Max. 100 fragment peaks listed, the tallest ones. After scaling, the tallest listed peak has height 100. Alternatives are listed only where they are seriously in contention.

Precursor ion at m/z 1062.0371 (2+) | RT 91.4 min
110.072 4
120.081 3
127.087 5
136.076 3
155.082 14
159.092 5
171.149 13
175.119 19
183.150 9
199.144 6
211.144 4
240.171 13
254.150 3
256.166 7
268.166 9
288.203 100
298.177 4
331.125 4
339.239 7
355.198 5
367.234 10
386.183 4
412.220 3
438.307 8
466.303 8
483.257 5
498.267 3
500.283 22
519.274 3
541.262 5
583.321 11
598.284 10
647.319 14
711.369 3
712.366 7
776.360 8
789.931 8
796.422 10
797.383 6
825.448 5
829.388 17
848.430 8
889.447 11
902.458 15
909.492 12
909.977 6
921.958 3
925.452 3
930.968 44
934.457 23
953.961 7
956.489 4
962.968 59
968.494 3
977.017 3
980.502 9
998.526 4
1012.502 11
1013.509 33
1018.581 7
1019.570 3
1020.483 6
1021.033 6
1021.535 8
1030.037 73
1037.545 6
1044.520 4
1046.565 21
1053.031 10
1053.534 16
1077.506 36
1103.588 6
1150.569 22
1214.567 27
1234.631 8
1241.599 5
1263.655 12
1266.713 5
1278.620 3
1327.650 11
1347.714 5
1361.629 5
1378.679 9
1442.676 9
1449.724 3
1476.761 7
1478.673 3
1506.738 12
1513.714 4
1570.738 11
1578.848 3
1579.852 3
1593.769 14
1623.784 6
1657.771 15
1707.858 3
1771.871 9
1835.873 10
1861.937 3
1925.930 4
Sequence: VVGPISGADLHGMLEM[+15.9949]PDLR
Match probability: 99%
Modifications: oxidation on M16 | Calculated mass: 2122.0551 Da | Share of listed intensity explained: 84% | Bond coverage: 17 of 19
Interpreted peaks: imm(H) = 110.072; int. GP-28 = 127.087; int. GP = 155.082; a2 = 171.149; y1 = 175.119; int. PI-28 = 183.150; b2 = 199.144; int. PI = 211.144; int. VGP = 254.150; b3 = 256.166; int. GPI = 268.166; y2 = 288.203; int. PIS = 298.177; int. SGAD = 331.125; int. GPIS = 355.198; int. VGPI = 367.234; a5 = 438.307; b5 = 466.303; y4-17 = 483.257; y4 = 500.283; int. PISGAD = 541.262; y5-64 = 583.321; y5 = 647.319; y6-64 = 712.366; y6 = 776.360; b9 = 796.422; y7-64 = 825.448; y15^2 = 829.388; y7 = 889.447; y17-64^2 = 902.458; y17-18^2 = 925.452; y18-64^2 = 930.968; y17^2 = 934.457; y18-18^2 = 953.961; y8-64 = 956.489; y18^2 = 962.968; y19-64^2 = 980.502; y19^2 = 1012.502; y9-64 = 1013.509; y8 = 1020.483; parent-64^2 = 1030.037; b11 = 1046.565; parent-18^2 = 1053.031; parent-18^2 iso1 = 1053.534; y9 = 1077.506; b12 = 1103.588; y10-64 = 1150.569; y10 = 1214.567; b13 = 1234.631; y11-64 = 1263.655; y11 = 1327.650; b14 = 1347.714; y12-64 = 1378.679; y12 = 1442.676; y13-64 = 1449.724; b15 = 1476.761; y14-64 = 1506.738; y13 = 1513.714; y14 = 1570.738; y15-64 = 1593.769; b16 = 1623.784; y15 = 1657.771; b18-64 = 1771.871; b18 = 1835.873

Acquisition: Taxonomy: Homo sapiens. Conditions of this sample: material: saliva; clinical group: healthy; fraction: 1. Proteolysis: trypsin. For these spectra the fragmentation method was HCD.